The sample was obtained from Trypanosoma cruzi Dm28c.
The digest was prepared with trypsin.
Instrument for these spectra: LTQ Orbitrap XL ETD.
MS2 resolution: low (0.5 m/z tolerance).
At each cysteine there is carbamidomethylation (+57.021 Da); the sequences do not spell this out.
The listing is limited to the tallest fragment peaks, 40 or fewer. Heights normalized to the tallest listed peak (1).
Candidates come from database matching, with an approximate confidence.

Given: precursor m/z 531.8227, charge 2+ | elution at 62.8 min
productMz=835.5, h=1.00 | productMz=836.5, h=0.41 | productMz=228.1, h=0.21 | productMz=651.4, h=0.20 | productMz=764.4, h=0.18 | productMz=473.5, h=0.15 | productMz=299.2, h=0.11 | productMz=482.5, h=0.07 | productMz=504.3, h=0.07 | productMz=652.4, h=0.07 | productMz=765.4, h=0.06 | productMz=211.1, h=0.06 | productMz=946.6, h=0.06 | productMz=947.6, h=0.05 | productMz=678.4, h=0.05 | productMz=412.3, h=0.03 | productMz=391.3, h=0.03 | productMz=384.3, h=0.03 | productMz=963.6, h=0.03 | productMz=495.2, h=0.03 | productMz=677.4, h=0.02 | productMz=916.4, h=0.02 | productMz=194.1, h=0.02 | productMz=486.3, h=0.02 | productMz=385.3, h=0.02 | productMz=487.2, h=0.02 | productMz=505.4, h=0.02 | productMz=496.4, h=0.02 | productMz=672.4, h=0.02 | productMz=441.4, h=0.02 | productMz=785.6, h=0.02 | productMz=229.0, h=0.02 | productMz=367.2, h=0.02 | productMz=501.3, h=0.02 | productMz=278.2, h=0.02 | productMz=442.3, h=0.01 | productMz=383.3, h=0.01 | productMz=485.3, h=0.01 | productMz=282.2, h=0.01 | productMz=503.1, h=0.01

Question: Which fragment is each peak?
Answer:
278.2: y2
391.3: y3
504.3: y4
651.4: y5
764.4: y6
835.5: y7
963.6: y8
482.5: y8 2+
228.1: b2
299.2: b3
412.3: b4
672.4: b6
916.4: b8
486.3: y4-H2O
946.6: y8-NH3
211.1: b2-NH3
384.3: a4
505.4: y4 13C
652.4: y5 13C
765.4: y6 13C
836.5: y7 13C

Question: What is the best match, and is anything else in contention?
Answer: VQALFLLMK
Reliability: 99%

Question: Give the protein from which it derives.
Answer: Transmembrane protein, conserved (TCDM_00956, V5BVE6), residues 781 to 789.

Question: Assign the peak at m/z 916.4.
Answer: The peak at m/z 916.4 is assigned to b8, which represents the first 8 residues (VQALFLLM), charge 1+.